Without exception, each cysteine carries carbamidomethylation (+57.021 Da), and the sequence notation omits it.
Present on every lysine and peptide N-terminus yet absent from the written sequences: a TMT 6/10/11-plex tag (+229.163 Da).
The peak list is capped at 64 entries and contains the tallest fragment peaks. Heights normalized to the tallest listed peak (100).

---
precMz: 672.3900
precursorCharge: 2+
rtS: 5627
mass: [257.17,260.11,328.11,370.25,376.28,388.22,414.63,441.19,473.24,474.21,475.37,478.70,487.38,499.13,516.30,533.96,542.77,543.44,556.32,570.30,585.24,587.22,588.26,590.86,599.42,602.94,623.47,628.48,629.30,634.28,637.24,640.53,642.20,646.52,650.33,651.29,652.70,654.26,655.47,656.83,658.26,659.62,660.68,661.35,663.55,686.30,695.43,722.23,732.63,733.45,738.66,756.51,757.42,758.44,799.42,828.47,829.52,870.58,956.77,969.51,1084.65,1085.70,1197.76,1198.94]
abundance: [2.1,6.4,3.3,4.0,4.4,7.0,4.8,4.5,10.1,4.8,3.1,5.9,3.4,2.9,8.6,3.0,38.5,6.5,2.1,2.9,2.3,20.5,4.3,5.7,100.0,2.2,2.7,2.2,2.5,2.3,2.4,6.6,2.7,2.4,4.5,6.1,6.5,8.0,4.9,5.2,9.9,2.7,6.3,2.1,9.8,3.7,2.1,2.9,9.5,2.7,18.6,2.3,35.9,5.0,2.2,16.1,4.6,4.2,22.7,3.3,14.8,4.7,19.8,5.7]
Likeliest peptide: LDSLVAQQLQ
Probability correct: 0.99
Modifications: only the fixed ones
Chemical formula: C56[13C]4H103N14[15N]O19
Calculated monoisotopic mass: 1342.7659 Da
Share of listed intensity explained: 35%
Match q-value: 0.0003
Taxon: Homo sapiens
Peptide ends: one end was not made by the enzyme
Order not fixed by the main ion series: L1-S3
Peak assignments: 260.11 y2, 388.22 y3, 516.30 y4, 587.22 y5, 686.30 y6, 799.42 y7, 658.26 b4, 757.42 b5, 828.47 b6, 1084.65 b8, 1197.76 b9, 370.25 y3-H2O, 570.30 y5-NH3, 663.55 precursor-H2O++, 588.26 y5 isotope, 758.44 b5 isotope, 829.52 b6 isotope, 1085.70 b8 isotope, 1198.94 b9 isotope

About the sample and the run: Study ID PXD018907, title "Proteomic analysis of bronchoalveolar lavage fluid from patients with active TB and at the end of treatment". This one is from Homo sapiens. Sample conditions: material: bronchoalveolar lavage fluid supernatant; mixed groups: active TB pretreatment and end of treatment in one TMT set; extract: albumin and IgG depleted, C18 StageTip fractionated peptides; fraction: fraction 5. Proteolysis was carried out with trypsin. Instrument = Orbitrap Fusion Lumos; fragmentation = CID. The fragment scans are low resolution (about ±0.5 m/z).